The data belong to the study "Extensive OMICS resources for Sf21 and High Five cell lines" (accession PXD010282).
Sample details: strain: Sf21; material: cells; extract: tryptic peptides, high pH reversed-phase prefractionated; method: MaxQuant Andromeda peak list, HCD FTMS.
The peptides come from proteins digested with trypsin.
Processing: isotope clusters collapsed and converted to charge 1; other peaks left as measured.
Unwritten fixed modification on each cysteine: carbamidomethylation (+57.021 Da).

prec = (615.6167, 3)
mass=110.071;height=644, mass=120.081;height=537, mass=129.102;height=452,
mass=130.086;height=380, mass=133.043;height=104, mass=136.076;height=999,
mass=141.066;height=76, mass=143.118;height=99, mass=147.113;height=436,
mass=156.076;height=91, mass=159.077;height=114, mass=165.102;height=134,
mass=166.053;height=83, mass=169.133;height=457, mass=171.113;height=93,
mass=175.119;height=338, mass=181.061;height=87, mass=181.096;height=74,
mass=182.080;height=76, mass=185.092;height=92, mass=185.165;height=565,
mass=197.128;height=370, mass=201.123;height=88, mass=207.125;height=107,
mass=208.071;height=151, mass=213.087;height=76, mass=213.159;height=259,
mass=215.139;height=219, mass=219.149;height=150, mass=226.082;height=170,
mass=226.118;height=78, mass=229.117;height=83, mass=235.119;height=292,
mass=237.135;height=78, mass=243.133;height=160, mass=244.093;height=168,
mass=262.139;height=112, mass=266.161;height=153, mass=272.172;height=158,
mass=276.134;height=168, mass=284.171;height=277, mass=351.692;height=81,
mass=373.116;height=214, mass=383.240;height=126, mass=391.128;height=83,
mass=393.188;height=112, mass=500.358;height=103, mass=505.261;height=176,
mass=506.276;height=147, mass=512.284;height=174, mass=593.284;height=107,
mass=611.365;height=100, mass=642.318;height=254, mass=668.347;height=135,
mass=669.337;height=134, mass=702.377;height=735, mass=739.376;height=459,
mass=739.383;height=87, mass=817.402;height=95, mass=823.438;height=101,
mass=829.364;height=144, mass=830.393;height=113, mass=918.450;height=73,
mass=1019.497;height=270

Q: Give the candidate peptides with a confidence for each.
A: ENM[Oxidation]PVIEEM[Oxidation]EVEVHK
Confidence in the match: very strong

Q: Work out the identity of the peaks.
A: 147.113 = y1, 284.171 = y2, 383.240 = y3, 512.284 = y4, 244.093 = b2, 391.128 = b3, 129.102 = y1-H2O, 130.086 = y1-NH3, 266.161 = y2-H2O, 226.082 = b2-H2O, 373.116 = b3-H2O, 110.071 = imm(H)